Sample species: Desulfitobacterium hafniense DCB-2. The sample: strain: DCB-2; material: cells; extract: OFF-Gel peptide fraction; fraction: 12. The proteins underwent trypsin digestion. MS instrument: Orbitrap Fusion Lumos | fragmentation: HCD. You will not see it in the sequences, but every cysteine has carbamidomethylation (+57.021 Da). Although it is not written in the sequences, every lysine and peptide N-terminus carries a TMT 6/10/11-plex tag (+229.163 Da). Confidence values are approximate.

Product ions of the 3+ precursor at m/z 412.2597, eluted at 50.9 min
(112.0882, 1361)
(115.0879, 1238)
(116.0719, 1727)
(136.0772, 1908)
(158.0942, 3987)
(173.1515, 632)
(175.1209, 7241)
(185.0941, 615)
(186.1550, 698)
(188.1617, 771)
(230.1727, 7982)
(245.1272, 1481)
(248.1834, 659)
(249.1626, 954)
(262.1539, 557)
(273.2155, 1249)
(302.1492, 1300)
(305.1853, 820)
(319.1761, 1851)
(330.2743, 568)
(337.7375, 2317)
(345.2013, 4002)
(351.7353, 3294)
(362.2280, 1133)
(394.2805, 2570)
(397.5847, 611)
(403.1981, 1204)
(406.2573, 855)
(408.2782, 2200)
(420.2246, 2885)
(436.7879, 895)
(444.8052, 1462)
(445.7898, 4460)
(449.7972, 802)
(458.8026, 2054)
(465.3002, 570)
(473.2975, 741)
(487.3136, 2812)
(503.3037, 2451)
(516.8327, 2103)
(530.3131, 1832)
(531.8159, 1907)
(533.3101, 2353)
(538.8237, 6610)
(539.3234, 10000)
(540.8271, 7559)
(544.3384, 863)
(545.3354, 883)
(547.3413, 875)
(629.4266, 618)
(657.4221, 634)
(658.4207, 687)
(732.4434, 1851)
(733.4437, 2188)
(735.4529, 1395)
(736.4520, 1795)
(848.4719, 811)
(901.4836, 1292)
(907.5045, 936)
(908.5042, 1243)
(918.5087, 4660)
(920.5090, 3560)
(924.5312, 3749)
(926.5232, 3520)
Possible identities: {"DKLTGSR": "99%"}
Error: +10.2 ppm | Share of listed intensity explained: 39% | Backbone bonds with an ion: 6 of 6 | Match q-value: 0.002 | Species: Desulfitobacterium hafniense | Stretches of unproven order: none
Fragment assignments: 175.12 y1, 262.15 y2, 319.18 y3, 420.22 y4, 533.31 y5, 445.79 y6++, 345.20 b1, 351.74 b2++, 408.28 b3++, 458.80 b4++, 487.31 b5++, 158.09 y1-NH3, 245.13 y2-NH3, 302.15 y3-NH3, 403.20 y4-NH3, 436.79 y6-H2O++, 449.80 b4-H2O++, 406.26 p-H2O+++, 629.43 KLTG internal, 112.09 immonium R-NH3, 230.17 whole tag